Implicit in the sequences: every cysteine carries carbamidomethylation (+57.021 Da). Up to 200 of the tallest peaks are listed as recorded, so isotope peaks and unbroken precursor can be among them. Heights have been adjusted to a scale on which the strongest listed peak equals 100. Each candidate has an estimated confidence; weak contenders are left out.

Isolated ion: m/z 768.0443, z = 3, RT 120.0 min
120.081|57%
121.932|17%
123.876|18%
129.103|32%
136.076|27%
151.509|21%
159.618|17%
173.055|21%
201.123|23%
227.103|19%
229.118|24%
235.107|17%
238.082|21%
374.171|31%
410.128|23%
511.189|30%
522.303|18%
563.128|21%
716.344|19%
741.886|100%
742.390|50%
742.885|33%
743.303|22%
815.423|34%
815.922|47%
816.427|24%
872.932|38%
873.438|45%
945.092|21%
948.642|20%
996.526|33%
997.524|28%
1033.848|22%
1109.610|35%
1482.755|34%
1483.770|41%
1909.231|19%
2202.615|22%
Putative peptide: DGNGTIDFPEFLTMMARKMK
Estimated probability: 90%
Mods: none | Calculated monoisotopic mass: 2301.0956 Da | Error: +6.7 ppm | Backbone bonds with an ion: 6 of 19 | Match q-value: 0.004 | Organism: Trichoplusia ni | Order not fixed by the main ion series: D1-G2, N3-I6, P9-F11, T13-K20
Labelled peaks: imm(F) at 120.08 | y1-H2O at 129.10 | b2 at 173.06 | internal FPE at 374.17 | y12^2 at 741.89 | y12^2 isotope at 742.39 | y13^2 at 815.42 | y13^2 isotope at 815.92 | y13^2 2nd isotope at 816.43 | y14^2 at 872.93 | y14^2 isotope at 873.44 | y8 at 996.53 | y8 isotope at 997.52 | y9 at 1109.61 | y12 at 1482.76 | y12 isotope at 1483.77

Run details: Taxonomy: Trichoplusia ni. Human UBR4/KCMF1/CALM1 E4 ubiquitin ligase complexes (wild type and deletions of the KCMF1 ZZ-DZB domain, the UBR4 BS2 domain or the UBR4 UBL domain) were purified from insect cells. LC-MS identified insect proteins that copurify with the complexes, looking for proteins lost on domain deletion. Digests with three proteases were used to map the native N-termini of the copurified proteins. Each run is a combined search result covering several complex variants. Digestion enzyme: Asp-N. Fragment spectra were generated by HCD and measured on Orbitrap Exploris 480.